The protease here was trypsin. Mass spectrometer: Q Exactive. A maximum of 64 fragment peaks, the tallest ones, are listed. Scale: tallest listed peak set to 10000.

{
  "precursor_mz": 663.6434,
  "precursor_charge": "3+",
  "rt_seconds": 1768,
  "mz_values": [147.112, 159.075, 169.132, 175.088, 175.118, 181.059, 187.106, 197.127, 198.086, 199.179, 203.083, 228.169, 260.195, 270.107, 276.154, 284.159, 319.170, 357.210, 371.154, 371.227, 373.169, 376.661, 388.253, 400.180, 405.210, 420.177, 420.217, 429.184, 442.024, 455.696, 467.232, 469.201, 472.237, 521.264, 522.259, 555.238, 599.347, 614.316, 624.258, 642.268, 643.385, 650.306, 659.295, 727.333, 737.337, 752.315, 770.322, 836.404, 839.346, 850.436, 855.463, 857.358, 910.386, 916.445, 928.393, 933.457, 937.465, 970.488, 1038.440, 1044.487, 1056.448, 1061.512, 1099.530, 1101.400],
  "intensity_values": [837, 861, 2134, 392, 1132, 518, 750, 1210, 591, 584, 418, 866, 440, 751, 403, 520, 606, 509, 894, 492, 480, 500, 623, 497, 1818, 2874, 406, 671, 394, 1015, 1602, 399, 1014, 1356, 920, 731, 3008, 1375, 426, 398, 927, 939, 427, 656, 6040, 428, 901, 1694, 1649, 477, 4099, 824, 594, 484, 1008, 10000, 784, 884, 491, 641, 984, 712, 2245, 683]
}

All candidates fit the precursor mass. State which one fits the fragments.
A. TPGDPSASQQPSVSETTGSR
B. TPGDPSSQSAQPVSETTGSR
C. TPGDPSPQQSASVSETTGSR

Choose B, TPGDPSSQSAQPVSETTGSR. Looking at matched b and y ions, we get 9 for A, 17 for B and 9 for C.

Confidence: 98%
Assignments: 933.46 [y9], 737.34 [y7], 169.13 [PV-CO internal], 836.40 [y8], 839.35 [b9-H2O], 467.23 [y9^2], 521.26 [y5], 197.13 [PV internal], 175.12 [y1], 928.39 [b10], 1056.45 [b11], 650.31 [y6], 522.26 [y10-H2O^2], 770.32 [b8], 371.15 [b4], 159.08 [SA internal], 857.36 [b9], 270.11 [PGD internal], 187.11 [VS internal], 555.24 [b6], 1061.51 [y10], 1044.49 [y10-NH3], 319.17 [y3], 910.39 [b10-H2O], 284.16 [PVS internal], 400.18 [PSSQ internal], 1038.44 [b11-H2O], 752.32 [b8-H2O], 624.26 [b7-H2O], 420.22 [y4], 642.27 [b7]
Likely co-fragmented peptide: VKEDPDGVIAQR (2+, m/z 663.85): 228.17 [b2], 357.21 [b3], 472.24 [b4], 643.39 [y6], 855.46 [y8], 970.49 [y9], 1099.53 [y10]